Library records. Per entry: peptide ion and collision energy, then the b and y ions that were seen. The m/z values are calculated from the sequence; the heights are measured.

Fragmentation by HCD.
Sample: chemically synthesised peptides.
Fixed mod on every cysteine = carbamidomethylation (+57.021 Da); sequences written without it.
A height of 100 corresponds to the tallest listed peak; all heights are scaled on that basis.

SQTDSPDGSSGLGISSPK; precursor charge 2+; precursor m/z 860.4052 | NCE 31
147.113	2	y1
216.098	63	b2
244.166	23	y2
317.146	14	b3
331.198	12	y3
418.230	20	y4
432.173	8	b4
519.205	11	b5
531.314	5	y5
588.335	25	y6
601.307	25	y13²⁺
644.823	10	y14²⁺
701.419	5	y7
731.284	1	b7
758.441	13	y8
788.306	2	b8
845.473	20	y9
932.505	10	y10
989.526	35	y11
1104.553	15	y12
1201.606	100	y13
1288.638	27	y14
1403.665	15	y15
1504.713	19	y16

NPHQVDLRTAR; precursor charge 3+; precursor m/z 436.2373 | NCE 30
175.119	4	y1
308.698	100	y5²⁺
347.204	3	y3
366.212	9	y6²⁺
415.746	4	y7²⁺
479.775	21	y8²⁺
548.305	12	y9²⁺
596.831	2	y10²⁺

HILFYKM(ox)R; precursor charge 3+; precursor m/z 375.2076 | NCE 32
175.119	80	y1
251.150	100	b2
307.160	6	y4²⁺
322.154	26	y2
364.234	88	b3
380.694	8	y5²⁺
437.236	10	y6²⁺
450.249	30	y3
493.778	2	y7²⁺
511.303	50	b4
613.313	16	y4
674.366	6	b5
760.381	8	y5

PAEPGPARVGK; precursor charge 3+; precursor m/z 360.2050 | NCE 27
147.113	4	y1
169.097	37	b2
204.134	5	y2
298.140	34	b3
303.203	3	y3
314.200	29	y6²⁺
342.711	12	y7²⁺
388.706	1	b8²⁺
391.238	100	y8²⁺
452.214	6	b5
455.759	2	y9²⁺
459.304	2	y4
466.751	1	b10²⁺
491.277	4	y10²⁺
530.341	6	y5
627.394	10	y6
684.415	13	y7
781.468	9	y8

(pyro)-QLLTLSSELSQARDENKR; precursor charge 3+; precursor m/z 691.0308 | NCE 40
175.119	100	y1
225.123	12	b2
303.214	10	y2
338.207	31	b3
409.217	2	y6²⁺
417.257	20	y3
439.255	52	b4
444.736	5	y7²⁺
508.765	4	y8²⁺
546.299	37	y4
552.281	14	y9²⁺
608.823	28	y10²⁺
639.371	1	b6
661.326	11	y5
673.345	11	y11²⁺
716.861	32	y12²⁺
760.377	92	y13²⁺
816.919	32	y14²⁺
817.427	63	y6
867.442	14	y15²⁺

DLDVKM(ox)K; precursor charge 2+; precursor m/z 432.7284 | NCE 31
147.113	13	y1
229.118	50	b2
261.159	12	y4²⁺
294.148	46	y2
318.673	23	y5²⁺
344.145	36	b3
375.215	33	y6²⁺
422.243	35	y3
443.214	4	b4
521.312	35	y4
636.339	100	y5
718.344	3	b6
749.423	2	y6

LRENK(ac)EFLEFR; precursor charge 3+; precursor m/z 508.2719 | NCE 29
175.119	10	y1
270.192	6	b2
282.661	4	y4²⁺
322.187	25	y2
342.195	41	b5²⁺
356.195	4	y5²⁺
399.235	3	b3
406.717	17	b6²⁺
451.230	76	y3
480.251	4	b7²⁺
513.278	17	b4
564.314	92	y4
683.383	36	b5
705.362	3	y10²⁺
711.382	100	y5
812.426	55	b6
840.425	23	y6
959.495	22	b7

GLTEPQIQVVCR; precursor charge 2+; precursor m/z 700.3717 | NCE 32
171.113	12	b2
175.119	4	y1
272.160	15	b3
335.150	7	y2
401.203	2	b4
434.218	11	y3
500.274	46	y8²⁺
533.286	11	y4
661.345	24	y5
774.429	22	y6
902.488	8	y7
999.540	100	y8
1128.583	7	y9
1229.631	4	y10

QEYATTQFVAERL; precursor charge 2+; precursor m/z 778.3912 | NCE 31
132.102	2	y1
258.108	73	b2
288.203	27	y2
417.246	18	y3
421.172	38	b3
482.267	3	y8²⁺
488.283	78	y4
492.209	9	b4
587.351	47	y5
593.257	2	b5
694.304	2	b6
712.844	19	b12²⁺
734.420	79	y6
862.478	62	y7
963.526	91	y8
1064.573	100	y9
1135.611	72	y10
1298.674	82	y11
1427.717	7	y12

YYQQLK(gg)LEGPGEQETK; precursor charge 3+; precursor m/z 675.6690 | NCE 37
147.113	19	y1
248.160	41	y2
253.134	2	y4²⁺
327.134	25	b2
377.203	13	y3
394.693	24	y7²⁺
423.204	5	y8²⁺
455.193	25	b3
505.262	32	y4
583.251	17	b4
634.304	15	y5
665.336	4	y11²⁺
691.326	43	y6
696.335	13	b5
788.378	64	y7
845.400	100	y8
938.473	5	b6
974.443	33	y9
1087.527	29	y10
1329.664	7	y11
1442.749	3	y12

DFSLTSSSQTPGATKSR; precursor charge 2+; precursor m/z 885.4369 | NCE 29
175.119	3	y1
262.151	7	y2
263.103	17	b2
350.135	33	b3
390.246	11	y3
463.219	4	b4
491.294	5	y4
564.266	17	b5
603.807	6	y12²⁺
654.331	17	y13²⁺
710.873	17	y14²⁺
716.405	100	y7
754.389	29	y15²⁺
817.453	32	y8
827.923	15	y16²⁺
945.511	17	y9
1032.543	25	y10
1119.575	32	y11
1206.607	50	y12
1307.655	44	y13

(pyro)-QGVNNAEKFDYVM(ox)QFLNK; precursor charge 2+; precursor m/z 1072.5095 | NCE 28
147.113	20	y1
261.156	86	y2
374.240	45	y3
382.172	14	b4
496.215	60	b5
521.308	41	y4
567.252	100	b6
625.278	7	b11²⁺
649.367	19	y5
674.812	9	b12²⁺
696.295	21	b7
724.866	9	y11²⁺
748.330	15	b13²⁺
789.387	4	y12²⁺
796.402	33	y6
812.359	7	b14²⁺
824.906	5	y13²⁺
881.927	6	y14²⁺
885.893	12	b15²⁺
895.471	14	y7
938.949	7	y15²⁺
971.458	23	b9
1058.534	29	y8
1086.485	43	b10
1173.561	21	y9
1249.548	18	b11
1320.629	34	y10
1348.617	18	b12
1448.724	15	y11
1495.652	7	b13
1577.767	9	y12
1623.711	5	b14